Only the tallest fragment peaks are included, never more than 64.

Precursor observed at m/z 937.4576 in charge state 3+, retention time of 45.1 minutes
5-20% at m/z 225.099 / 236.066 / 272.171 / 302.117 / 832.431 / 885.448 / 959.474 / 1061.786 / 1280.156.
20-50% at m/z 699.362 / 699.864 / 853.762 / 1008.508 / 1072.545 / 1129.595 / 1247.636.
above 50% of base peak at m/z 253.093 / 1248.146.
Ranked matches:
* DHPGM(+15.99)IQVFLGSDGVRDVENNELPR: 90%
Theoretical neutral mass: 2809.3453 Da; Precursor mass error: +2.0 ppm; Matched intensity: 56%; Cleavages seen: 6 of 24; Observed mass: 2809.351 Da
Interpreted peaks: 272.171: y2, 699.362: y12²⁺, 885.448: y16²⁺, 1008.508: y18²⁺, 1072.545: y19²⁺, 253.093: b2, 225.099: a2, 302.117: internal PGM(+15.99), 699.864: y12²⁺ M+1

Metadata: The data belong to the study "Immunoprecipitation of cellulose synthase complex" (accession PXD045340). The sample was sourced from Arabidopsis thaliana. Recorded for this sample: material: seedlings; genotype: expressing LTi6b-GFP; treatment: control bait LTi6b-GFP; time: 10 days old; extract: GFP-Trap immunoprecipitation, on-bead trypsin digest. The sample was digested using trypsin. Mass spectrometer Q Exactive, fragmentation HCD.